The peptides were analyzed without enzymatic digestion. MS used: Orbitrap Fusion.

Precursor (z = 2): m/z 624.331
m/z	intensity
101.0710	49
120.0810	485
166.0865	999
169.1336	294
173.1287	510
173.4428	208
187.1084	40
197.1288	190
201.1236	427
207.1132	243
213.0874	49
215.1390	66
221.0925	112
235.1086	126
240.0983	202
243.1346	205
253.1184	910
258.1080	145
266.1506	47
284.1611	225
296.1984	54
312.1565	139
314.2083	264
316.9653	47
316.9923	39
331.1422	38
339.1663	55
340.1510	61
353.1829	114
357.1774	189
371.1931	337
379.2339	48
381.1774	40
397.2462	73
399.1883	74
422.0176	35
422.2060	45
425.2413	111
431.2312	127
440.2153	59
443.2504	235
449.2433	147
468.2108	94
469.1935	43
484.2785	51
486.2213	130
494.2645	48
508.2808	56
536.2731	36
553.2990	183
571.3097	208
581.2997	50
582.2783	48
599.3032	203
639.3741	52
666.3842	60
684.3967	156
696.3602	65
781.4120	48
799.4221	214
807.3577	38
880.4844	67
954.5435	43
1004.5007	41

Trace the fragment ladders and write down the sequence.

Precursor at m/z 624.331 and 2+, hence neutral mass 1246.647 Da.

Reading from the C-terminal end, the y series starts at water plus a proton (19.018):
y1 166.0865: +147.0687 = F
y2 253.1184: +87.0319 = S
y4 449.2433: +196.1249 = a gap that fits P + V (order open)
From the final y ion to the whole peptide (MH+): 798.41 = an unassigned stretch

b series, read from the N-terminus, beginning at a proton (1.007):
b2 201.1236: +200.1163 = a gap that fits L/I + S, or T + V (order open)
b3 314.2083: +113.0847 = L/I
b4 443.2504: +129.0421 = E
b5 571.3097: +128.0593 = Q
b6 684.3967: +113.0870 = L/I
b7 799.4221: +115.0254 = D

These singly charged ions give only part of the sequence: [200.1163]LEQLD[196.1249]SF. Leu and Ile weigh the same, so both are written L.

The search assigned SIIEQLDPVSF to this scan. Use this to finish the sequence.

200.1163 Da is SI, whose residues add up to 200.116.
196.1249 Da is PV, whose residues add up to 196.121.
Whole peptide: calculated 1246.645 Da, measured 1246.647.

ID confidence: 99%
Explained peaks: y1 at 166.0865, y2 at 253.1184, a2 at 173.1287, imm(F) at 120.0810, b2 at 201.1236, int IEQ at 371.1931, int PV-CO at 169.1336, b3 at 314.2083, b4 at 443.2504, int PVS at 284.1611, b7 at 799.4221, b5 at 571.3097, int IE at 243.1346, int EQ-H2O at 240.0983, int PV at 197.1288, int QLD at 357.1774, b5-H2O at 553.2990, b6 at 684.3967, y4 at 449.2433, int EQ at 258.1080, int DPV at 312.1565, int EQLD at 486.2213, y4-H2O at 431.2312, y2-H2O at 235.1086, int IEQ-H2O at 353.1829, b4-H2O at 425.2413, int DPVS at 399.1883, int IE-CO at 215.1390, b6-H2O at 666.3842, b3-H2O at 296.1984, int IIEQ at 484.2785, imm(Q) at 101.0710, int DP at 213.0874, b7-H2O at 781.4120, int PVS-H2O at 266.1506, int VS at 187.1084